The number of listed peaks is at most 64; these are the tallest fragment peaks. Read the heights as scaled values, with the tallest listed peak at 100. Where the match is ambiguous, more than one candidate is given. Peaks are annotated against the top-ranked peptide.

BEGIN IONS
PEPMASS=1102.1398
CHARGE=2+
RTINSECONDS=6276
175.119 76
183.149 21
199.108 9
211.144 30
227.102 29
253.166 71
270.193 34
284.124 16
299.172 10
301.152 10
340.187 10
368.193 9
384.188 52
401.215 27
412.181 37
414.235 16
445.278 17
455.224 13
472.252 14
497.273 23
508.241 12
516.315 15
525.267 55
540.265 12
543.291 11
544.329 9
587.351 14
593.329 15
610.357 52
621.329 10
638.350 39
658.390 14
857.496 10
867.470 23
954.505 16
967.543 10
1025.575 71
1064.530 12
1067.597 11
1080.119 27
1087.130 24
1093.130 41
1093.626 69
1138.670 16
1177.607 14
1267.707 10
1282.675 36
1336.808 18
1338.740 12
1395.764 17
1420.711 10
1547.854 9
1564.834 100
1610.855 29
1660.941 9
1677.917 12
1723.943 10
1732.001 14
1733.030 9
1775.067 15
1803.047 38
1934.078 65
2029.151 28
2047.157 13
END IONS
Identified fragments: y(1) = 175.119, y(3) = 401.215, y(4) = 472.252, y(5) = 543.291, y(8) = 867.470, y(9) = 954.505, y(10) = 1067.597, y(13) = 1282.675, y(14) = 1395.764, y(16) = 1610.855, y(17) = 1723.943, y(19) = 1934.078, y(19)(2+) = 967.543, b(2) = 270.193, b(13) = 1336.808, b(17) = 1732.001, b(18) = 1803.047, b(20) = 2029.151, y(3)-17 = 384.188, y(4)-17 = 455.224, b(2)-17 = 253.166, a(18) = 1775.067, precursor-18(2+) = 1093.130, precursor-17(2+) = 1093.626, int(PL-28) = 183.149, int(PE-28) = 199.108, int(PL) = 211.144, int(PE) = 227.102, int(QLG) = 299.172
Candidates: {"LRPLLSQLGGTLSPNLAAPER": 0.90}
Monoisotopic mass: 2202.2485 Da
Error: +7.5 ppm
Explained intensity: 53%
Bond coverage: 12 of 20
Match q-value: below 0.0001
Taxon: Mus musculus
Measured neutral mass: 2202.265 Da

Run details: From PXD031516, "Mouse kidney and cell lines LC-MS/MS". Derived from Mus musculus. Enzyme: trypsin. The fragments were produced by HCD.